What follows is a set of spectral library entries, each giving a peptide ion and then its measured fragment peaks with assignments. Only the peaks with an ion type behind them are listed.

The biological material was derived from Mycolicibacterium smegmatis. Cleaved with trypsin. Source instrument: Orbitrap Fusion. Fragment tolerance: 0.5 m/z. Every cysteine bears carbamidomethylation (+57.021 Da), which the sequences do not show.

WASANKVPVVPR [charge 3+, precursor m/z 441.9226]
```
158.08=112 <y1-NH3>
159.05=408 <immonium W>
175.15=82 <y1>
230.14=80 <a2>
255.14=187 <y2-NH3>
272.21=159 <y2>
284.32=174 <y5²⁺>
354.23=42 <y3-NH3>
371.31=129 <y3>
470.37=115 <y4>
567.42=999 <y5>
568.39=299 <y5 M+1>
666.49=106 <y6>
```
Estimated confidence: almost certain, 99%

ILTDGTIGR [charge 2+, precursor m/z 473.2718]
```
157.07=52 <y1-H2O>
175.19=175 <y1>
199.17=870 <a2>
215.15=100 <y2-NH3>
227.22=277 <b2>
232.07=76 <y2>
345.21=56 <y3>
446.36=76 <y4>
485.35=37 <y5-H2O>
503.31=637 <y5>
504.25=104 <y5 M+1>
600.29=48 <y6-H2O>
618.30=260 <y6>
619.34=103 <y6 M+1>
701.41=79 <y7-H2O>
719.36=999 <y7>
720.41=276 <y7 M+1>
814.37=85 <y8-H2O>
832.51=211 <y8>
833.42=41 <y8 M+1>
```
Estimated confidence: almost certain, 99%

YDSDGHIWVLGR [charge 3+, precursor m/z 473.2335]
```
136.10=999 <immonium Y>
159.12=37 <immonium W>
175.09=120 <y1>
215.12=44 <y2-NH3>
232.12=84 <y2>
251.12=100 <a2>
279.03=50 <b2>
328.14=41 <y3-NH3>
345.18=124 <y3>
444.27=167 <y4>
481.21=105 <b4>
482.23=39 <b4 M+1>
628.20=117 <y11²⁺>
630.38=480 <y5>
631.31=134 <y5 M+1>
743.50=234 <y6>
744.45=122 <y6 M+1>
```
Estimated confidence: almost certain, 99%